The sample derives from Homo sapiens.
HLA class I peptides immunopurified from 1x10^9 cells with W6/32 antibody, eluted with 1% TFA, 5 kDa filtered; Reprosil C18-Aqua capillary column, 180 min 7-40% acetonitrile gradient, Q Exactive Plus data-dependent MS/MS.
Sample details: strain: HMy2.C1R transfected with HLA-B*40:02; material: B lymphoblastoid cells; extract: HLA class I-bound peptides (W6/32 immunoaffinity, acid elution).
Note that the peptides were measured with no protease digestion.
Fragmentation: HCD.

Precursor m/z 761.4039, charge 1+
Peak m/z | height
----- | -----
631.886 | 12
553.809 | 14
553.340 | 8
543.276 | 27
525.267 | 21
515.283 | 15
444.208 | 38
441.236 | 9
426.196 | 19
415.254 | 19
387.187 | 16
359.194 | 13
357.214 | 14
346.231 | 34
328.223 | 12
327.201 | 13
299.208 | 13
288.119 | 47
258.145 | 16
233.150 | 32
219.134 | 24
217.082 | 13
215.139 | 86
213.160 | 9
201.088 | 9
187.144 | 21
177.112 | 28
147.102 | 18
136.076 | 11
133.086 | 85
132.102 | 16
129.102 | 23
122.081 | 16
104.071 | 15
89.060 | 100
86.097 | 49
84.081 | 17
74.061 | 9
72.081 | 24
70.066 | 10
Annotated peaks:
- 219.134: y2
- 217.082: b2
- 288.119: b3
- 387.187: b4
- 444.208: b5
- 543.276: b6
- 357.214: y4-H2O
- 426.196: b5-H2O
- 525.267: b6-H2O
- 74.061: a1
- 359.194: a4
- 515.283: a6
- 258.145: int(GVT)
- 327.201: int(AVGV)
- 72.081: Imm-V
Best hit: TDAVGVTV
How sure: near certain, 99%
Molecular formula: C32H56N8O13
Precursor error: -0.1 ppm
Organism: Homo sapiens
Residues whose order the peaks leave open: T1-D2, T7-V8